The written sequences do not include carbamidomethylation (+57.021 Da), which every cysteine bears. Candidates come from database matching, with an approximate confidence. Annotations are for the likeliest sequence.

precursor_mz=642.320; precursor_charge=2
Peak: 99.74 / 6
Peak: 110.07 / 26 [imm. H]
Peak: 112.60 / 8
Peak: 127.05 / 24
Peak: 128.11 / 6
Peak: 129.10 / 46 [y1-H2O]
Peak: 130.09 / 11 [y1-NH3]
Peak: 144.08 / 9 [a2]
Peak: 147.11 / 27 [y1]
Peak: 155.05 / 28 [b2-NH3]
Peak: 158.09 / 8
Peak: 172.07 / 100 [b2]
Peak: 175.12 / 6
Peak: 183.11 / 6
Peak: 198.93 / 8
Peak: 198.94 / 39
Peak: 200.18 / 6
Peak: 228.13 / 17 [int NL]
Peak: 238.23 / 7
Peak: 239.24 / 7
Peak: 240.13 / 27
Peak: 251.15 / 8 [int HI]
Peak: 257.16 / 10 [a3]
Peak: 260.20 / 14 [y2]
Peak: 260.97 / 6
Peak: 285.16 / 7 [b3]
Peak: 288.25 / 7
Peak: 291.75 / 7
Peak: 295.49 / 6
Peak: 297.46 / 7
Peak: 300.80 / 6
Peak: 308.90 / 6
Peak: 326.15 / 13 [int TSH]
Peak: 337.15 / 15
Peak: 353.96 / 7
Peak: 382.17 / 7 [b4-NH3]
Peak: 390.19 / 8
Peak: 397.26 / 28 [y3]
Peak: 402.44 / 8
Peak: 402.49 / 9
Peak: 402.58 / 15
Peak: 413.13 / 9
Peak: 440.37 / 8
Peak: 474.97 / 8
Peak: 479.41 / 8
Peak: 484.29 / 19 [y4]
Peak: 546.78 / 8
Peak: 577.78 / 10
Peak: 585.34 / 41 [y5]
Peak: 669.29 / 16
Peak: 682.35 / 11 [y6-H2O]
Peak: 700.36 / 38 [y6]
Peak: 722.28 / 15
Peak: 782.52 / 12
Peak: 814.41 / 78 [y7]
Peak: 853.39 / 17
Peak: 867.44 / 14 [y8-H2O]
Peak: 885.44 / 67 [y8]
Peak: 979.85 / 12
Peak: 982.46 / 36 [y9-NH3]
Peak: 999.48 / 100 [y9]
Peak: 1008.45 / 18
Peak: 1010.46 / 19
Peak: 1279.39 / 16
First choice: GNLNANDTSHIK
Confidence: near certain
Could also be: -
Modifications: none
Chemical formula: C52H86N18O20
Theoretical neutral mass: 1282.6266 Da
Bonds covered: 10 of 11
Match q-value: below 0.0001
Protein: Galectin domain-containing protein (A0A3Q0KNB5)
Organism: Schistosoma mansoni
Neutral mass: 1282.625 Da

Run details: Source organism: Schistosoma mansoni. The sample: material: esophageal fragment of adult worm; time: adult, 45 days after mouse infection. Digestion of the proteins employed trypsin. These spectra were measured on Q Exactive HF.